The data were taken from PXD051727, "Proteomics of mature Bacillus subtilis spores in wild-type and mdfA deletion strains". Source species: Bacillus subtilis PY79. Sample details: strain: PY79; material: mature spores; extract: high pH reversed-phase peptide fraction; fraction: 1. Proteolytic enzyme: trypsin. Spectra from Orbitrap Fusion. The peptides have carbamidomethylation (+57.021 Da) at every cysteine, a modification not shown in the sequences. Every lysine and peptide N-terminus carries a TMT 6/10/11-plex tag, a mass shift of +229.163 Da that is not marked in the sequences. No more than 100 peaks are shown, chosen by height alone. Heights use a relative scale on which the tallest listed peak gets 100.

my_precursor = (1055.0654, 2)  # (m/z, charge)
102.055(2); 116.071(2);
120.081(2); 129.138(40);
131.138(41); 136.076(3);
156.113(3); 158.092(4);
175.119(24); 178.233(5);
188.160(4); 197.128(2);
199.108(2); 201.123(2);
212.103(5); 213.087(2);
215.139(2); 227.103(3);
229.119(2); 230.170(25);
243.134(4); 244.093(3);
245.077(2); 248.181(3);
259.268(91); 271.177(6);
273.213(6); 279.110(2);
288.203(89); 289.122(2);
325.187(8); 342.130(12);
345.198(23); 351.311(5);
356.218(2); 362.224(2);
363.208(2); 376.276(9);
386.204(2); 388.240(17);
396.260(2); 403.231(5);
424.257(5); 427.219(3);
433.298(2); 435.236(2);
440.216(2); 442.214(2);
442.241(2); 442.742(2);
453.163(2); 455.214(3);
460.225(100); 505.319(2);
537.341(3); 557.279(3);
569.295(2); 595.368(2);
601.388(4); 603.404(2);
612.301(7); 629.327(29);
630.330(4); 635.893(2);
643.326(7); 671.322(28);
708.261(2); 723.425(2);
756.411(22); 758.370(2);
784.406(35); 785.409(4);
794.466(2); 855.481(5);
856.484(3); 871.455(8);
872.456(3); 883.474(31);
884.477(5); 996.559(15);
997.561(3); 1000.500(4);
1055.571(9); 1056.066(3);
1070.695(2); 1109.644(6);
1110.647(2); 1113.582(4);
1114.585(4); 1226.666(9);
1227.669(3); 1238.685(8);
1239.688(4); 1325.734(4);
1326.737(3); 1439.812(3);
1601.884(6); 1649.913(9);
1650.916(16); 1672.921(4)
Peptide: DDPNLVILEIEPEDIR [very high]
Modifications: only the fixed ones
Cleavages seen: 14 of 15
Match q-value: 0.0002
Protein match: General stress protein 26 (ydaG, P80238)
Residues: 111-126
Precursor neutral mass: 2108.116 Da
Identified fragments: immonium E (102.055), reporter (129.138), reporter (131.138), y1-NH3 (158.092), y1 (175.119), internal EP-CO (199.108), internal DI-CO (201.123), internal PN (212.103), internal DP (213.087), internal LE-CO (215.139), internal EP (227.103), internal DI (229.119), intact tag (230.170), internal LE (243.134), internal ED (245.077), y2-NH3 (271.177), y2 (288.203), internal PNL (325.187), internal PED (342.130), b1 (345.198), internal ILE (356.218), y3-NH3 (386.204), y3 (403.231), internal PNLV (424.257), internal DPNL (440.216), b2-H2O (442.214), internal PEDI (455.214), b2 (460.225), internal PNLVI (537.341), b3 (557.279), y5-NH3 (612.301), y5 (629.327), y5 isotope (630.330), a4 (643.326), b4 (671.322), a5 (756.411), y6 (758.370), b5 (784.406), b5 isotope (785.409), a6 (855.481), a6 isotope (856.484), y7 (871.455), y7 isotope (872.456), b6 (883.474), b6 isotope (884.477), b7 (996.559), b7 isotope (997.561), y8 (1000.500), b8 (1109.644), b8 isotope (1110.647), y9 (1113.582), y9 isotope (1114.585), y10 (1226.666), y10 isotope (1227.669), b9 (1238.685), b9 isotope (1239.688), y11 (1325.734), y11 isotope (1326.737), y14 (1649.913), y14 isotope (1650.916)